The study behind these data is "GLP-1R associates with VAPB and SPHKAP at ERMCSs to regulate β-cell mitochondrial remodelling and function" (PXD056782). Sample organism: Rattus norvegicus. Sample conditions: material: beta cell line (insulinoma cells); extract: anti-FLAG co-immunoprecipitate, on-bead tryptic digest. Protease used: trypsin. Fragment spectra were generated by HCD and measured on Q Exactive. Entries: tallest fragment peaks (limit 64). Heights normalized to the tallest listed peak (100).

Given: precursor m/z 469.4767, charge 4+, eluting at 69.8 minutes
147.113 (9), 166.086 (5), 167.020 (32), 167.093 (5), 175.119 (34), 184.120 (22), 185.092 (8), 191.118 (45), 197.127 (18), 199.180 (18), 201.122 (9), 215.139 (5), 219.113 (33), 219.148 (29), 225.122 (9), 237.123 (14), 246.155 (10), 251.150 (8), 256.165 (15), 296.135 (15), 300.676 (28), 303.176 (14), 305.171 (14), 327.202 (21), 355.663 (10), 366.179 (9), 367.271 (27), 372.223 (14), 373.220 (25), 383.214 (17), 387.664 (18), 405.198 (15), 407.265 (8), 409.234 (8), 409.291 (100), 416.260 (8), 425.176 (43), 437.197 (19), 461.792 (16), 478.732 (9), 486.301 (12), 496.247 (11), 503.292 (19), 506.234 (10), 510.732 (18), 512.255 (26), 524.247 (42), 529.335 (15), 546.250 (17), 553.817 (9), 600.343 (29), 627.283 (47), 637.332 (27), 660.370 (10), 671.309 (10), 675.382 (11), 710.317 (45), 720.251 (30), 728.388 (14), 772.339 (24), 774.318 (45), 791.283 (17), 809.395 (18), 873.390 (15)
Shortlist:
1) GTHEVIFAFVM[+15.9949]DEHAR, probability 0.99
Modified residues: oxidation on M11
Theoretical neutral mass: 1873.8781 Da
Error: -0.2 ppm
Backbone bonds with an ion: 13 of 15
Observed mass: 1873.878 Da
Peptide ends: one end was not made by the enzyme
Ions assigned:
175.119 → y1
246.155 → y2
383.214 → y3
512.255 → y4
627.283 → y5
774.318 → y6
387.664 → y6(2+)
873.390 → y7
437.197 → y7(2+)
510.732 → y8(2+)
546.250 → y9(2+)
296.135 → b3
425.176 → b4
524.247 → b5
637.332 → b6
710.317 → y6-CH4SO
355.663 → y6-CH4SO(2+)
809.395 → y7-CH4SO
405.198 → y7-CH4SO(2+)
478.732 → y8-CH4SO(2+)
506.234 → b5-H2O
366.179 → internal-HEV